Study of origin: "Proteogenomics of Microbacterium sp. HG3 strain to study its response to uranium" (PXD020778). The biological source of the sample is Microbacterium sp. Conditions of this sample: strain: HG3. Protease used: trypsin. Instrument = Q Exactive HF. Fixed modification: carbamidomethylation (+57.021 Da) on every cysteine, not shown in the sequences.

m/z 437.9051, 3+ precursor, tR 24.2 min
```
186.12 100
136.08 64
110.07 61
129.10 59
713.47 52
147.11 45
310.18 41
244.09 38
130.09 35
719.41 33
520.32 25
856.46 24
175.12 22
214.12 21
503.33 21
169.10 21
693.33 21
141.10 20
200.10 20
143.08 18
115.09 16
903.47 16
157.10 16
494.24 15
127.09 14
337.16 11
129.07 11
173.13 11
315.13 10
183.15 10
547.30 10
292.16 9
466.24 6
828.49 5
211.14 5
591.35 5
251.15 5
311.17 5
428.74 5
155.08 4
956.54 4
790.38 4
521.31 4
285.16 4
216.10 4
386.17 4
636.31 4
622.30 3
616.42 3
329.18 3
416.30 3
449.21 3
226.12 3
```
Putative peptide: VGDAIHGAAPIYK, almost certain
Mods: none
Precursor error: -3.7 ppm
Precursor neutral mass: 1310.693 Da
Identified fragments: 147.11 y1, 310.18 y2, 520.32 y4, 591.35 y5, 719.41 y7, 856.46 y8, 428.74 y8++, 157.10 b2, 130.09 y1-NH3, 292.16 y2-H2O, 129.10 a2, 115.09 internal AA-CO, 129.07 internal GA, 141.10 internal AP-CO, 143.08 internal AA, 169.10 internal AP, 183.15 internal PI-CO, 200.10 internal GAA, 211.14 internal PI, 244.09 internal GDA, 251.15 internal IH, 337.16 internal HGAA, 110.07 imm(H), 136.08 imm(Y)
Further peaks fit a co-eluting peptide: NVAAGADPISLKR (3+, m/z 437.92): 175.12 y1, 214.12 b2, 285.16 b3, 416.30 y3, 503.33 y4, 616.42 y5, 713.47 y6